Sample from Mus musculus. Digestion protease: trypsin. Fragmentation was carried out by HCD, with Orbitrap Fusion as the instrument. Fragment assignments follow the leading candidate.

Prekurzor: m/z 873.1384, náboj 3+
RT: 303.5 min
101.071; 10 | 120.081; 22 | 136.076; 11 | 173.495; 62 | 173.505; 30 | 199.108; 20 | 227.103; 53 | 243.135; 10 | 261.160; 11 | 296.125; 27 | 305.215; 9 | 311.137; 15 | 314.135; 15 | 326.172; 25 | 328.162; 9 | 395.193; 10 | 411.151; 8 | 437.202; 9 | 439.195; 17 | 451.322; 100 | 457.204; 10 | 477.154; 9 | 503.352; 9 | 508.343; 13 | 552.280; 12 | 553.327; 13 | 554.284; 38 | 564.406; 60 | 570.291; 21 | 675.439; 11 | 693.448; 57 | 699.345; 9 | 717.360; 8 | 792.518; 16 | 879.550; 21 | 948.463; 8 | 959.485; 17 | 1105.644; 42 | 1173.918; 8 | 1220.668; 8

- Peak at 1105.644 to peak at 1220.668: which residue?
  Taking the difference yields 115.024, in agreement with aspartate (D), residue mass 115.027.

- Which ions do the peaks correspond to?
  451.32	y1
564.41	y2
693.45	y3
227.10	int(EP)
1105.64	y7
554.28	int(PEVLD)
296.13	int(PES-H2O)
326.17	int(PEV)
120.08	imm. F
570.29	b5
879.55	y5
199.11	int(EP-CO)
439.20	b4-H2O
959.49	b8
792.52	y4
314.14	int(PES)
311.14	b3-H2O
553.33	y7++
552.28	b5-H2O
675.44	y3-H2O
261.16	int(LF)
243.14	int(LE)
101.07	imm. Q
457.20	b4
328.16	int(AQQ)
699.35	b6-H2O
305.22	tag ion
717.36	b6
1220.67	y8

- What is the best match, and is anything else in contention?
  EAQQLFLEPEVLDPESVELK[+304.2071] [almost certain]

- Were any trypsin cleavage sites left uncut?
  No, none.

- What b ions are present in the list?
  b4, b5, b6 and b8.